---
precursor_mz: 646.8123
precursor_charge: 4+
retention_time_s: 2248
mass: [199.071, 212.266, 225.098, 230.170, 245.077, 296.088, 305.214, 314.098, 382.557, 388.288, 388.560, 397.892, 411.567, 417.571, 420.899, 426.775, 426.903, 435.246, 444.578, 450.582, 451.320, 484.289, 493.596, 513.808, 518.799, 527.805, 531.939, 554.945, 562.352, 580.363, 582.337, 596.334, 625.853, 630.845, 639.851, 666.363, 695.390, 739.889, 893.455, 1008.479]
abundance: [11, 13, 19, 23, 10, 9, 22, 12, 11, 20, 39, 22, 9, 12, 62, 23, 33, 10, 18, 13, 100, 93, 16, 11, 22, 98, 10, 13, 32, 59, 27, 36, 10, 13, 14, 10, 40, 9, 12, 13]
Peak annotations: 451.320 y1 +K[+304.2071], 580.363 y2 +E, 695.390 y3 +D, 426.775 b2 2+ +[+304.2071]-K[+304.2071]D, 484.289 b3 2+ +D, 527.805 b4 2+ +S, 596.334 b5 2+ +H, 397.892 b5 3+, 639.851 b6 2+ +S, 426.903 b6 3+, 450.582 b7 3+ +A, 739.889 b8 2+ +E, 493.596 b8 3+, 531.939 b9 3+ +D, 562.352 y2-H2O, 893.455 y5-H3PO4, 1008.479 y6-H3PO4, 518.799 b4-H2O 2+, 630.845 b6-H2O 2+, 666.363 b7-H2O 2+, 225.098 int(SH), 245.077 int(ED), 305.214 intact tag
Proposed peptide: [+304.2071]-K[+304.2071]DDSHSAEDS[+79.9663]EDEK[+304.2071], 0.98
Molecular formula: C85[13C]21H170N21[15N]6O44P | Precursor error: +1.6 ppm | Explained intensity: 70% | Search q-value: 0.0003 | From protein: Nuclear ubiquitous casein and cyclin-dependent kinase substrate 1 (Nucks1, Q80XU3) | Position in protein: 70-83 | Organism: Mus musculus | Precursor neutral mass: 2583.220 Da | Order not fixed by the main ion series: K1-D2, S10-E11

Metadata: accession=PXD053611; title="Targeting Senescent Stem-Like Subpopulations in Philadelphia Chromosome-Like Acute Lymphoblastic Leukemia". Sample source (organism): Mus musculus. The enzyme used for digestion was trypsin. The peptide ions were fragmented by HCD; the mass spectrometer was Q Exactive HF.